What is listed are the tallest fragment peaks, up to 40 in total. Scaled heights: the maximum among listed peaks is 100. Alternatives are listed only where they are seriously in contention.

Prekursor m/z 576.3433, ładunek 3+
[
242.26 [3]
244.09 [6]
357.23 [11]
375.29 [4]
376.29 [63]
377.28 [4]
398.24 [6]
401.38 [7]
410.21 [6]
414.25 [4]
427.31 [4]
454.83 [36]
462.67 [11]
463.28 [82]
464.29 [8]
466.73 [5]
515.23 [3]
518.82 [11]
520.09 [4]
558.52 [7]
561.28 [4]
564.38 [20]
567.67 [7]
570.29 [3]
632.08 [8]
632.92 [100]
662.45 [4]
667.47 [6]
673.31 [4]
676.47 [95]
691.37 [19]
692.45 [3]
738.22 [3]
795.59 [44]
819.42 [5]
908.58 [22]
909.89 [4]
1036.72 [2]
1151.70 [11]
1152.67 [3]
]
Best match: [+229.1629]-LAFAYLQDLSK[+229.1629], 0.99
Calculated mass: 1726.0071 Da
Precursor error: +0.6 ppm
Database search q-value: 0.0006
From protein: 25.3 kDa vesicle transport protein (PAPYR_937, A0ABQ8UT58)
Location: 82-92
Protein's organism: Paratrimastix pyriformis
Precursor neutral mass: 1726.008 Da
Residues whose order the peaks leave open: L1-A2, A4-Y5
Peak identities: 376.29 y1, 463.28 y2, 691.37 y4, 819.42 y5, 410.21 y5++, 466.73 y6++, 414.25 b2, 561.28 b3, 795.59 b5, 398.24 b5++, 908.58 b6, 454.83 b6++, 1036.72 b7, 518.82 b7++, 1151.70 b8, 632.92 b9++, 676.47 b10++, 673.31 y4-H2O, 401.38 y5-H2O++, 667.47 b10-H2O++, 377.28 y1 isotope, 464.29 y2 isotope, 692.45 y4 isotope, 1152.67 b8 isotope

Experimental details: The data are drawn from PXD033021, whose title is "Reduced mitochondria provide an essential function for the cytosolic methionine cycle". Species: Paratrimastix pyriformis. Experimental condition: material: cells; tmt channels: differential centrifugation subcellular fractions (LOPIT). Proteins were subjected to digestion with trypsin. These are CID spectra acquired on Orbitrap Fusion. Low-resolution MS/MS; allow 0.5 m/z on fragment masses.